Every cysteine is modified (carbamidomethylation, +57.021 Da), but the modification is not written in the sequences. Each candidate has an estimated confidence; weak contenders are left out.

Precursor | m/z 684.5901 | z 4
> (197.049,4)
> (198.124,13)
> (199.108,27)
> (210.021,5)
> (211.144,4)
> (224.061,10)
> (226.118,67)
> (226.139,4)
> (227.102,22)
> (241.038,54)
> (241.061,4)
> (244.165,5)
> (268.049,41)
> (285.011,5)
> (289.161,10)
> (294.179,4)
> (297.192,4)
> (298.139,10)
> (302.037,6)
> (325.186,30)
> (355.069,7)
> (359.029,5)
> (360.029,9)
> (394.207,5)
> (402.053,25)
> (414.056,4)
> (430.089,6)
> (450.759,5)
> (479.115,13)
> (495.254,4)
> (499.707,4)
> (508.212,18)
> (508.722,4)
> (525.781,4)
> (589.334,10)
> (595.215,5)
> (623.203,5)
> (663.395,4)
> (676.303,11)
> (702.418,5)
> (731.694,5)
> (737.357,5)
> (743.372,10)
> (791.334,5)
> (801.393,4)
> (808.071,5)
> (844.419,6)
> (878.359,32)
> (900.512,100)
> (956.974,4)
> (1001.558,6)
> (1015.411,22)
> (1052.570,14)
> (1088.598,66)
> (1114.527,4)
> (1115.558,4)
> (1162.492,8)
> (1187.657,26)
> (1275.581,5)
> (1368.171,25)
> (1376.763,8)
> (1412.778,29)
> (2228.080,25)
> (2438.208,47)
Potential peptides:
- APEPISTQSHSVLILFHSDNSGENR [90%]
Formula: C117H183N35O41; Cleavages seen: 10 of 24; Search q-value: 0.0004; From protein: Mannan-binding lectin serine protease 1 (MASP1, P48740); Location: 264-288
Peaks accounted for: 289.161 [y2]; 298.139 [b3]; 499.707 [y9-NH3^2+]; 508.212 [y9^2+]; 676.303 [y6]; 743.372 [y20^3+]; 791.334 [y7]; 844.419 [y15^2+]; 878.359 [y8]; 1015.411 [y9]; 1114.527 [y20^2+]; 1162.492 [y10]; 1275.581 [y11]; 1368.171 [parent^2+]; 2228.080 [y20]; 2438.208 [y22]

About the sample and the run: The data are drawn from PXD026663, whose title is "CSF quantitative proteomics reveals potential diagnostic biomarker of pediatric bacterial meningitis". Sample origin: Homo sapiens. The sample: material: cerebrospinal fluid. The digesting enzyme was trypsin. Recorded on Q Exactive. These are deconvoluted peaks, so an ion of higher charge, the precursor included, can appear at its 1+ m/z.